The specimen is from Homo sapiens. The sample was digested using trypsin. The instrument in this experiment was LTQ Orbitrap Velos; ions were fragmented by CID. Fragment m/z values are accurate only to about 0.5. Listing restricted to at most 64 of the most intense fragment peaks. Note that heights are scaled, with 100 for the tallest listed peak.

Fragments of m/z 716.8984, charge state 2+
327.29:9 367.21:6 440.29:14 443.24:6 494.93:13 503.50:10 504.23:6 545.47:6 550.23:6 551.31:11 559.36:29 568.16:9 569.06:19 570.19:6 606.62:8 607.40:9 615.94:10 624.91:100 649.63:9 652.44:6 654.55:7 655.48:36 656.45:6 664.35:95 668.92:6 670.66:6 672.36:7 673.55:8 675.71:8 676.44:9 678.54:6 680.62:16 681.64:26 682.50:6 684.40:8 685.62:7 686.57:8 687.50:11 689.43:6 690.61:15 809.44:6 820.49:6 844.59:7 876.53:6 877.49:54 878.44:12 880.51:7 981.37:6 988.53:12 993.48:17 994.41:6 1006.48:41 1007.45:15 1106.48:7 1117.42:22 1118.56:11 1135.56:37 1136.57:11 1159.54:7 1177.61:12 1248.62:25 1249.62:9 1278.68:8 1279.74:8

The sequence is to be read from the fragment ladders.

The neutral mass calculated from the precursor m/z 716.8984 and charge 2+ is 1431.782 Da.

The y series is read from the C-terminus and starts from water plus a proton (19.018):
y? 327.29: +308.27 = a gap, left open
y? 440.29: +113.00 = L/I
y? 820.49: +380.20 = a gap, left open
y? 877.49: +57.00 = G
y? 1006.48: +128.99 = E
y? 1135.56: +129.08 = E
y? 1248.62: +113.06 = L/I
Remainder from the last y ion to MH+: 184.17 = a gap consistent with A + L/I, or P + S

b ions: N-terminus first, starting mass one proton (1.007):
b? 993.48: +992.47 = a gap, left open
b? 1106.48: +113.00 = L/I
b? 1177.61: +71.13 = A
b? 1278.68: +101.07 = T
From the final b ion to the whole peptide (MH+ minus water): 136.10 = a gap, left open

What the steps support is [184.17 Da]LEEG[380.20 Da]LAT[136.10 Da]; they leave the rest open. L stands for leucine or isoleucine, which have the same mass.

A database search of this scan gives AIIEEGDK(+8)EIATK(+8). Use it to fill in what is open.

184.17 = AI (calculated 184.121)
380.20 = DK(+8)E (calculated 380.179)
136.10 = K(+8) (calculated 136.109)
Calculated mass 1431.779 Da; observed 1431.782 Da.

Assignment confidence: 0.99
What each peak is: 327.29 y3; 440.29 y4; 494.93 y9-H2O++; 551.31 y5-H2O; 559.36 y10-H2O++; 615.94 y11-H2O++; 624.91 y11++; 672.36 y12-H2O++; 681.64 y12++; 687.50 y6-H2O; 820.49 y7; 877.49 y8; 878.44 y8 isotope; 988.53 y9-H2O; 993.48 b9; 994.41 b9 isotope; 1006.48 y9; 1007.45 y9 isotope; 1106.48 b10; 1135.56 y10; 1136.57 y10 isotope; 1159.54 b11-H2O; 1177.61 b11; 1248.62 y11; 1249.62 y11 isotope; 1278.68 b12